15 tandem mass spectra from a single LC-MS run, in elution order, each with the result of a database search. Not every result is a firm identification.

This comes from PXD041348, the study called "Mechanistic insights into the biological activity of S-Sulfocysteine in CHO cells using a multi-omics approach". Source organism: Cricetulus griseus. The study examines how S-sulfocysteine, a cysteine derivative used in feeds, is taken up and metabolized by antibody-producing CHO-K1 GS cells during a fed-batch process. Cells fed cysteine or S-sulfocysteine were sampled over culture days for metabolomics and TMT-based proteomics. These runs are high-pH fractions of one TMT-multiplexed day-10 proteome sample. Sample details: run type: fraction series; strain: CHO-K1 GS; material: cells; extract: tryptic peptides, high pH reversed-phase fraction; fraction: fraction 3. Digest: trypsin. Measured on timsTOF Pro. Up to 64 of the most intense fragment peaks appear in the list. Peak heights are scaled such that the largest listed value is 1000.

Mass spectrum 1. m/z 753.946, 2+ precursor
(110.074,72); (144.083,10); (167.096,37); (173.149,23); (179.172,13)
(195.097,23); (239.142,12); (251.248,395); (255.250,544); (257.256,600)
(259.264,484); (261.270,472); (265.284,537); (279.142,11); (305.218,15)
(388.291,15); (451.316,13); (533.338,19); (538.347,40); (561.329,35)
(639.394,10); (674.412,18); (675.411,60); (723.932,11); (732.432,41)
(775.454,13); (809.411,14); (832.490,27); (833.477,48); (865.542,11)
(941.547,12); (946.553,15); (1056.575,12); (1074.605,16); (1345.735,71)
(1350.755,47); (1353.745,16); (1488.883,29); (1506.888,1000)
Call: (tmtpro)-QQLTGHSK(tmtpro), 90%
Molecular formula: C53[13C]14H113N15[15N]4O19
Theoretical neutral mass: 1505.8811 Da
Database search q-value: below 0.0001
Fragment assignments: 1506.89 [precursor] | 110.07 [immonium H] | 675.41 [y3] | 833.48 [y5] | 732.43 [y4] | 538.35 [y2] | 561.33 [b2] | 832.49 [b5] | 533.34 [a2] | 674.41 [b3] | 1074.61 [y7] | 946.55 [y6] | 775.45 [b4] | 451.32 [y1] | 1056.58 [b7]

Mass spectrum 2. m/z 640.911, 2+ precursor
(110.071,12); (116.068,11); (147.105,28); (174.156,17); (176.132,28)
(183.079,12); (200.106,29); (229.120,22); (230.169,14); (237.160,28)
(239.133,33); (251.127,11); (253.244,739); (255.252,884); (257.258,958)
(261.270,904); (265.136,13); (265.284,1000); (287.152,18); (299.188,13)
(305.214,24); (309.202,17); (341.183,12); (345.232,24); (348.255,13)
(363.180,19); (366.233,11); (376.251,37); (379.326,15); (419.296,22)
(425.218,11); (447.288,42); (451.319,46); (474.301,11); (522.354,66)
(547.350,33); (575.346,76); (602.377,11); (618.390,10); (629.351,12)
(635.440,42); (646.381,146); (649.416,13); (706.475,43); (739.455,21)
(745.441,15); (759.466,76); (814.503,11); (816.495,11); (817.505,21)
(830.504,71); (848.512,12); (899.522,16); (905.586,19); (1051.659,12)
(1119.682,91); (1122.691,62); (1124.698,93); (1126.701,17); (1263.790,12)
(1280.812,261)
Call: (tmtpro)-AAQALAK(tmtpro), 90%
Molecular formula: C45[13C]14H103N11[15N]4O15
Theoretical neutral mass: 1279.8109 Da
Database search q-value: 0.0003
Fragment assignments: 1280.81 [precursor] | 646.38 [b4] | 759.47 [b5] | 575.35 [b3] | 830.50 [b6] | 522.35 [y2] | 451.32 [y1] | 706.48 [y4] | 635.44 [y3] | 447.29 [b2] | 376.25 [b1] | 547.35 [a3] | 345.23 [y4-NH3++] | 305.21 [whole tag] | 419.30 [a2] | 817.51 [y5-NH3] | 348.26 [a1] | 629.35 [b4-NH3] | 618.39 [a4]

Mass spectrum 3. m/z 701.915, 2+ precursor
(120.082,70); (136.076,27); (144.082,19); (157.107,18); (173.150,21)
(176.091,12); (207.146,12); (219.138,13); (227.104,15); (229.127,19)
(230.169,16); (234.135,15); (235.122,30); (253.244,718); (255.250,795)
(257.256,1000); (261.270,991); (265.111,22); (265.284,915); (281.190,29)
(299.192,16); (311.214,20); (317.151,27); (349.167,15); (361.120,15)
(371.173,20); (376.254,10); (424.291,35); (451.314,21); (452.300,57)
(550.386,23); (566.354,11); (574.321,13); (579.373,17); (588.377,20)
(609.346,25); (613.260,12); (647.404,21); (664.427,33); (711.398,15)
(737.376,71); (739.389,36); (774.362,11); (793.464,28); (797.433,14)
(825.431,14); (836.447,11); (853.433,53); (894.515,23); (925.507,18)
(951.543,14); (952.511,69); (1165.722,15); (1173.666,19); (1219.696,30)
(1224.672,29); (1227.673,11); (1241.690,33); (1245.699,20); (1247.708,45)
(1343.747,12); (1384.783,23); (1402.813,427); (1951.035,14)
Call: (tmtpro)-FGTENVK(tmtpro), 90%
Molecular formula: C51[13C]14H105N11[15N]4O18
Theoretical neutral mass: 1401.8113 Da
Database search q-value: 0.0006
Fragment assignments: 1402.81 [precursor] | 120.08 [immonium F] | 952.51 [b6] | 853.43 [b5] | 739.39 [b4] | 424.29 [a1] | 664.43 [y3] | 793.46 [y4] | 894.52 [y5] | 550.39 [y2] | 451.31 [y1] | 647.40 [y3-NH3] | 711.40 [a4] | 951.54 [y6]

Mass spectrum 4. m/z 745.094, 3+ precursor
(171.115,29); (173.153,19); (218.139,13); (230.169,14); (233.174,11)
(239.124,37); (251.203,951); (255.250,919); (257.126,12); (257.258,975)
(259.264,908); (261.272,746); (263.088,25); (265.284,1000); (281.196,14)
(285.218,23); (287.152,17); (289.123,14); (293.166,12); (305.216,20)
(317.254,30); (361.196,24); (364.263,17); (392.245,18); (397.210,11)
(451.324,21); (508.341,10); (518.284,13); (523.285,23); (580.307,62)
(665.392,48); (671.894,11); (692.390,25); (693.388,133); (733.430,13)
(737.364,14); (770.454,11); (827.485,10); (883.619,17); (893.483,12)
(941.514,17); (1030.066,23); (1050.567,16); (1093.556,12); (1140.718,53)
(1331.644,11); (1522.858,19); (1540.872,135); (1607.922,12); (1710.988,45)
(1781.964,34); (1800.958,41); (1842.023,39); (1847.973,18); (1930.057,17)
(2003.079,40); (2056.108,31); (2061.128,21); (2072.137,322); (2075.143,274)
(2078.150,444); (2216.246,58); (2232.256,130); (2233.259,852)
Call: (tmtpro)-SMGLPTSDEQK(tmtpro)K(tmtpro), 90%
Molecular formula: C78[13C]21H168N18[15N]6O30S
Theoretical neutral mass: 2232.2606 Da
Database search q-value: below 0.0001
Fragment assignments: 2233.26 [precursor] | 1540.87 [y8] | 693.39 [b4] | 580.31 [b3] | 1140.72 [y4] | 665.39 [a4] | 1710.99 [y10] | 1842.02 [y11] | 523.29 [b2] | 451.32 [y1] | 305.22 [whole tag] | 1522.86 [y8-H2O] | 392.25 [b1] | 883.62 [y2] | 1093.56 [b8] | 671.89 [y6++] | 827.49 [y9++]

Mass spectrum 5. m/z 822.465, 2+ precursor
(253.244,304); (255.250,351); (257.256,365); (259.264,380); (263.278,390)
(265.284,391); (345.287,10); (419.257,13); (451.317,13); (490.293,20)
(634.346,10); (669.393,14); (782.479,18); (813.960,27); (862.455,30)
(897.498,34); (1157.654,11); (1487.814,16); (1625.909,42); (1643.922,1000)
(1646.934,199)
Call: (tmtpro)-NSQLDLMSK(tmtpro), 90%
Molecular formula: C58[13C]14H124N14[15N]4O22S
Theoretical neutral mass: 1642.9209 Da
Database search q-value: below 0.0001
From protein: Acylglycerol kinase, mitochondrial (Agk, G3HGK7)
Fragment assignments: 1643.92 [precursor] | 897.50 [y5] | 862.46 [b5] | 813.96 [precursor-NH3++] | 782.48 [y4] | 669.39 [y3] | 451.32 [y1] | 419.26 [b1] | 634.35 [b3]

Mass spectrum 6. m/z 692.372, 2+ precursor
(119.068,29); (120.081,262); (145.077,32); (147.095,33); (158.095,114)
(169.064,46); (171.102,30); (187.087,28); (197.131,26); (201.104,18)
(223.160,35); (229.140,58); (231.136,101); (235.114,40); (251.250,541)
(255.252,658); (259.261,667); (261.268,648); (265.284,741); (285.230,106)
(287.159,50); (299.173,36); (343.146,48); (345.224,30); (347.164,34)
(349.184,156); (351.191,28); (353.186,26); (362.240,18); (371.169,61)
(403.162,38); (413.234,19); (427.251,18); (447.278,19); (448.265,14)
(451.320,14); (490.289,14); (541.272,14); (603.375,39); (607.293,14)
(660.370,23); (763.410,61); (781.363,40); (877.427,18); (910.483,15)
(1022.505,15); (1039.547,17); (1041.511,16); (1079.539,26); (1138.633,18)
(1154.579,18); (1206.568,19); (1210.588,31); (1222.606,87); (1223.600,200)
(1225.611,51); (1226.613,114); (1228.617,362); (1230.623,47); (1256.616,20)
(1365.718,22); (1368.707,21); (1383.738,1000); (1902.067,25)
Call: (tmtpro)-GQLC(cam)FEGLR, 90%
Molecular formula: C54[13C]7H99N15[15N]2O17S
Theoretical neutral mass: 1382.7301 Da
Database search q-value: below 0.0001
Fragment assignments: 1383.74 [precursor] | 120.08 [immonium F] | 158.10 [y1-NH3] | 763.41 [b4] | 781.36 [y6] | 603.38 [b3] | 345.22 [y3] | 362.24 [b1] | 877.43 [y7-NH3] | 1022.51 [y8] | 910.48 [b5] | 490.29 [b2]

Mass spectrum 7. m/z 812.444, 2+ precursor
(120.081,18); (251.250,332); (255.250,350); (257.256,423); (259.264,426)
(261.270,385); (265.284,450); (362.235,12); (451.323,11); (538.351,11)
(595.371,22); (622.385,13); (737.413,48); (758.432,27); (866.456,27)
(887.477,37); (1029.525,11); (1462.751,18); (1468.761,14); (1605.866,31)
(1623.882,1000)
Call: (tmtpro)-GLFDEYGSK(tmtpro), 90%
Molecular formula: C62[13C]14H116N12[15N]4O22
Theoretical neutral mass: 1622.8801 Da
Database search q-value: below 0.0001
From protein: Endoplasmin (Hsp90b1, G3HQM6)
Fragment assignments: 1623.88 [precursor] | 737.41 [b4] | 887.48 [y5] | 866.46 [b5] | 758.43 [y4] | 595.37 [y3] | 120.08 [immonium F] | 622.39 [b3] | 362.24 [b1] | 451.32 [y1] | 538.35 [y2] | 1029.53 [b6]

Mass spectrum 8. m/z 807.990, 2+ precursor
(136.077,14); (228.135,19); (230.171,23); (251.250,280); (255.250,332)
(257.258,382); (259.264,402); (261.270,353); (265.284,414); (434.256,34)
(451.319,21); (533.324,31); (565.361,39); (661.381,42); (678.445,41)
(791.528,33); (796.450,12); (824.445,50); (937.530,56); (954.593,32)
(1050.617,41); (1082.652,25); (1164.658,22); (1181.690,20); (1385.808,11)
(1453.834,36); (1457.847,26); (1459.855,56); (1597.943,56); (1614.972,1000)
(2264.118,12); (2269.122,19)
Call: (tmtpro)-EVQYLLNK(tmtpro), 90%
Molecular formula: C62[13C]14H125N13[15N]4O20
Theoretical neutral mass: 1613.9638 Da
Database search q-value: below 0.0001
Fragment assignments: 1614.97 [precursor] | 937.53 [b5] | 824.45 [b4] | 661.38 [b3] | 678.45 [y3] | 1050.62 [b6] | 565.36 [y2] | 434.26 [b1] | 791.53 [y4] | 954.59 [y5] | 533.32 [b2] | 1082.65 [y6] | 1164.66 [b7] | 451.32 [y1] | 136.08 [immonium Y] | 796.45 [a4]

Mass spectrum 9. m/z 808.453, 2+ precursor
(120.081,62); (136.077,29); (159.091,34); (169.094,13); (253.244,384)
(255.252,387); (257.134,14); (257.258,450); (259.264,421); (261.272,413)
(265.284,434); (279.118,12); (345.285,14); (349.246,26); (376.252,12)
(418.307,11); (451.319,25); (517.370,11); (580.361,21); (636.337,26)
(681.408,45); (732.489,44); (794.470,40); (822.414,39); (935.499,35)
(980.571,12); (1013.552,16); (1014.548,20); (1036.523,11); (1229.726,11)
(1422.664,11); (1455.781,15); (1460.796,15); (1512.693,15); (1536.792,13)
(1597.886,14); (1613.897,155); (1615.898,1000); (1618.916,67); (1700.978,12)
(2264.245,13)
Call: (tmtpro)-AMEWITEK(tmtpro), 90%
Molecular formula: C61[13C]14H120N12[15N]4O20S
Theoretical neutral mass: 1614.8937 Da
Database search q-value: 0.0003
Fragment assignments: 1615.90 [precursor] | 681.41 [y3] | 822.41 [b4] | 935.50 [b5] | 159.09 [immonium W] | 636.34 [b3] | 451.32 [y1] | 580.36 [y2] | 376.25 [b1] | 980.57 [y5]

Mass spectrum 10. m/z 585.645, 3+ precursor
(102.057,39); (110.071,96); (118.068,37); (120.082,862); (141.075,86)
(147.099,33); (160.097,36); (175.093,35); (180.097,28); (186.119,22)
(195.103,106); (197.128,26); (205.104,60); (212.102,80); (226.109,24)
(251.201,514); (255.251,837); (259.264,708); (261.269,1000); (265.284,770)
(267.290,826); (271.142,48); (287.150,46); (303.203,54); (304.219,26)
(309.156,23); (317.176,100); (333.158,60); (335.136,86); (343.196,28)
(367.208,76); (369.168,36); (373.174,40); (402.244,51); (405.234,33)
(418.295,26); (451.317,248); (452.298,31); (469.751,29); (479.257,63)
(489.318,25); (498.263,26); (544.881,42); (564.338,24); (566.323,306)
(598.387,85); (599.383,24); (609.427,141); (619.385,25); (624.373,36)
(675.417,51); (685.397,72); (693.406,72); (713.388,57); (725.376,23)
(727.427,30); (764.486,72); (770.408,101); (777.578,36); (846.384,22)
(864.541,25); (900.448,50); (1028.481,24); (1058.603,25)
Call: (tmtpro)-FNFGEEEFK(tmtpro), 99%
Molecular formula: C70[13C]14H121N13[15N]4O23
Theoretical neutral mass: 1753.9172 Da
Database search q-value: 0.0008
Fragment assignments: 120.08 [immonium F] | 566.32 [b2] | 451.32 [y1] | 770.41 [b4] | 598.39 [y2] | 685.40 [a3] | 713.39 [b3] | 727.43 [y3] | 1028.48 [b6]

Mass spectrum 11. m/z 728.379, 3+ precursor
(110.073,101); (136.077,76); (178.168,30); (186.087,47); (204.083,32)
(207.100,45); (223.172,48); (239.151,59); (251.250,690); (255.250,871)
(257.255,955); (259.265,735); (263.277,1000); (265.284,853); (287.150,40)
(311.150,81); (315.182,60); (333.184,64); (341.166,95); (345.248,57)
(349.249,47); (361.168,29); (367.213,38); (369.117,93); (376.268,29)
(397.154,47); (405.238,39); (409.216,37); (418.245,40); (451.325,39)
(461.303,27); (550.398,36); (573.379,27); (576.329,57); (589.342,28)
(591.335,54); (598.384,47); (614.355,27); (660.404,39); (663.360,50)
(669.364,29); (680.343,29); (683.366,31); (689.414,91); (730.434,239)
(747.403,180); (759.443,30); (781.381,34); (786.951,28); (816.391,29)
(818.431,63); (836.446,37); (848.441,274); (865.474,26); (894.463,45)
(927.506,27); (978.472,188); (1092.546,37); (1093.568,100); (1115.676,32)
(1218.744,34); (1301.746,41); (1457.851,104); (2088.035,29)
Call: (tmtpro)-GVDSQGMLLC(cam)ASIEGVSR, 90%
Molecular formula: C84[13C]7H156N24[15N]2O31S2
Theoretical neutral mass: 2182.1047 Da
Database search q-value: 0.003
Fragment assignments: 848.44 [b6] | 978.47 [y9] | 747.40 [y7] | 818.43 [y8] | 576.33 [b3] | 663.36 [b4] | 418.25 [y4] | 1092.55 [b8] | 461.30 [b2]

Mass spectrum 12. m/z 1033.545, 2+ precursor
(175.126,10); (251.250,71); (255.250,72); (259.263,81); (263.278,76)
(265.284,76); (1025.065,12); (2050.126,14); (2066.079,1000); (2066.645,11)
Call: (tmtpro)-GFLNSSELSELAAGPNR, 60%
Fragment assignments: 2066.08 [precursor]

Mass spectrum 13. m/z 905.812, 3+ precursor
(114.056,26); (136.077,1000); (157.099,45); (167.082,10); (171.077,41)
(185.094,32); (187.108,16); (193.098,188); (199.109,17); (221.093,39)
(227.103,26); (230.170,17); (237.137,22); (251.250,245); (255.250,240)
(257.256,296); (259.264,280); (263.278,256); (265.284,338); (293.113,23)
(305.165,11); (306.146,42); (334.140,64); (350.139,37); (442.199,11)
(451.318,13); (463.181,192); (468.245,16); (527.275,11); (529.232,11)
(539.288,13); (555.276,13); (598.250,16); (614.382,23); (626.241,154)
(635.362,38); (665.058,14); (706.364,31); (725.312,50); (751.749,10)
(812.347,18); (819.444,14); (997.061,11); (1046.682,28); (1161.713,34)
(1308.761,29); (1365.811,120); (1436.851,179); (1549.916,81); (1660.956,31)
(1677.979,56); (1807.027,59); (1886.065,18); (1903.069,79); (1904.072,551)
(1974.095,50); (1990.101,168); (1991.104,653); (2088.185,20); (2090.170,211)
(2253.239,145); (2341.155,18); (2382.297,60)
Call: (ac)-AGYEYVSPEQLAGFDK(tmtpro)YK(tmtpro), 99%
Molecular formula: C114[13C]14H189N23[15N]4O37
Theoretical neutral mass: 2714.4089 Da
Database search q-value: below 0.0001
Fragment assignments: 136.08 [immonium Y] | 1991.10 [y12] | 1904.07 [y11] | 2090.17 [y13] | 463.18 [b4] | 193.10 [internal-GY-CO] | 1436.85 [y7] | 626.24 [b5] | 2253.24 [y14] | 1365.81 [y6] | 1549.92 [y8] | 334.14 [b3] | 2382.30 [y15] | 1807.03 [y10] | 1677.98 [y9] | 725.31 [b6] | 1974.10 [y12-NH3] | 306.15 [a3] | 171.08 [b2] | 221.09 [internal-GY] | 1161.71 [y4] | 1660.96 [y9-NH3] | 1308.76 [y5] | 1046.68 [y3] | 227.10 [internal-PE] | 114.06 [b1] | 614.38 [y2] | 293.11 [internal-YE] | 1886.07 [y11-H2O] | 812.35 [b7] | 199.11 [internal-PE-CO] | 468.25 [internal-PEQL] | 598.25 [a5] | 187.11 [internal-VS] | 451.32 [y1]

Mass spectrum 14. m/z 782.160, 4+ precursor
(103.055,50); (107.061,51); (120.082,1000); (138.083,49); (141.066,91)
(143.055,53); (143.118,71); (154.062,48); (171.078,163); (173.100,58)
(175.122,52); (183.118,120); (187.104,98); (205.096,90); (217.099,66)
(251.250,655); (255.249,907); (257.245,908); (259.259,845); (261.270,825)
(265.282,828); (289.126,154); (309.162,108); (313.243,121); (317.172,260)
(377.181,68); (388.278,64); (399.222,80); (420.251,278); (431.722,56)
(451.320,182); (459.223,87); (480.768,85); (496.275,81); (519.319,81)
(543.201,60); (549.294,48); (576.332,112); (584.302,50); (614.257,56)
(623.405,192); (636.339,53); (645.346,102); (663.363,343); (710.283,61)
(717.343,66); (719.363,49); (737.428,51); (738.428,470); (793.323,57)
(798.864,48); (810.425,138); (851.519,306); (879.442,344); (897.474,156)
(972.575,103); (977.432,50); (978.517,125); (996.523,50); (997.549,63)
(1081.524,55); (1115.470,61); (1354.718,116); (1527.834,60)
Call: (tmtpro)-DVGSFSVTSGEDAFSSGVAGIIDTAK(tmtpro), 90%
Molecular formula: C124[13C]14H219N29[15N]4O48
Theoretical neutral mass: 3124.6061 Da
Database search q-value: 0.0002
Fragment assignments: 120.08 [immonium F] | 738.43 [y4] | 879.44 [b6-H2O] | 663.36 [b4] | 851.52 [y5] | 623.41 [y3] | 451.32 [y1] | 897.47 [b6] | 810.43 [b5] | 978.52 [b7-H2O] | 576.33 [b3] | 645.35 [b4-H2O] | 519.32 [b2] | 399.22 [internal-GIID] | 996.52 [b7]

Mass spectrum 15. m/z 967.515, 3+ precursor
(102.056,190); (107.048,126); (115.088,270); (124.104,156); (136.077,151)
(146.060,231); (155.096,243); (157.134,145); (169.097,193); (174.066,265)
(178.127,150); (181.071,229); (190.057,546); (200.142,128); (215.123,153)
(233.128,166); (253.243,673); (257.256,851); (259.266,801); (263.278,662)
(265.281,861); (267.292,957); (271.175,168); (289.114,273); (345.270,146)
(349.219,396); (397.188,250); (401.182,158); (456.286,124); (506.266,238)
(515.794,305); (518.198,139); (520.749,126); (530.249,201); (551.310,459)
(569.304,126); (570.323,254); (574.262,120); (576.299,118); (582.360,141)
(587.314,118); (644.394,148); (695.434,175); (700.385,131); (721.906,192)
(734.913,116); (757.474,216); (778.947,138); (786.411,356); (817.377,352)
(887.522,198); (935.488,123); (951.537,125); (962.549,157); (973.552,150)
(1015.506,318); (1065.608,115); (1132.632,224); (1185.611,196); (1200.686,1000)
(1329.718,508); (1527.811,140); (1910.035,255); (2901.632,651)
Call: (tmtpro)-EPILESGAVELLC(cam)GLTQSENPALR, 90%
Molecular formula: C119[13C]7H211N31[15N]2O42S
Theoretical neutral mass: 2899.5286 Da
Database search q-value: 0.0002
Fragment assignments: 1200.69 [b9] | 1329.72 [b10] | 786.41 [y7] | 1015.51 [y9] | 757.47 [b4] | 1185.61 [y11] | 102.06 [immonium E] | 271.18 [y2-NH3] | 973.55 [b6] | 644.39 [b3] | 456.29 [y4]